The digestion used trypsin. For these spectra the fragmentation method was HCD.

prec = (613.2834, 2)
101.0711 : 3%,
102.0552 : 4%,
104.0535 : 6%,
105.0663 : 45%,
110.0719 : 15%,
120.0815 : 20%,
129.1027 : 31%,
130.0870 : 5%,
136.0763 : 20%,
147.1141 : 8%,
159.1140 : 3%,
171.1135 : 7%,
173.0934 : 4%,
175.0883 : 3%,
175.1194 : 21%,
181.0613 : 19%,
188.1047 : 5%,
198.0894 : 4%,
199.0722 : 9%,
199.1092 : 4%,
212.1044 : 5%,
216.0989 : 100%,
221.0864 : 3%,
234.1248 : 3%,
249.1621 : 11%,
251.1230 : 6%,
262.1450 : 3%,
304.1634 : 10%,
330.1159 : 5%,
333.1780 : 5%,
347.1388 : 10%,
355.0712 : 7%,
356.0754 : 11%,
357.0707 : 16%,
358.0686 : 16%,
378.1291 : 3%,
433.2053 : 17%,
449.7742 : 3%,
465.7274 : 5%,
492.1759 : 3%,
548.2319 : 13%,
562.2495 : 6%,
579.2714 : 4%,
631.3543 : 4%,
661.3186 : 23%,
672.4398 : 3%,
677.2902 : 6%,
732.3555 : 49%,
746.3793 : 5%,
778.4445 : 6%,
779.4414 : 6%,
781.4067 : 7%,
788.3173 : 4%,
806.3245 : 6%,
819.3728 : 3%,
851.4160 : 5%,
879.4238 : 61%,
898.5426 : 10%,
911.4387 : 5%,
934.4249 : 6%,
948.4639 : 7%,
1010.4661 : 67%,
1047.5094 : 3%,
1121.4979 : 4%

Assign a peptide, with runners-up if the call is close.
SQMFALDEER
Confidence in the match: very strong

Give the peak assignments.
101.0711 imm(Q) | 102.0552 imm(E) | 104.0535 imm(M) | 120.0815 imm(F) | 175.1194 y1 | 188.1047 a2 | 198.0894 b2-H2O | 199.0722 b2-NH3 | 216.0989 b2 | 304.1634 y2 | 330.1159 b3-NH3 | 347.1388 b3 | 433.2053 y3 | 548.2319 y4 | 661.3186 y5 | 732.3555 y6 | 879.4238 y7 | 1010.4661 y8 | 1121.4979 y9-NH3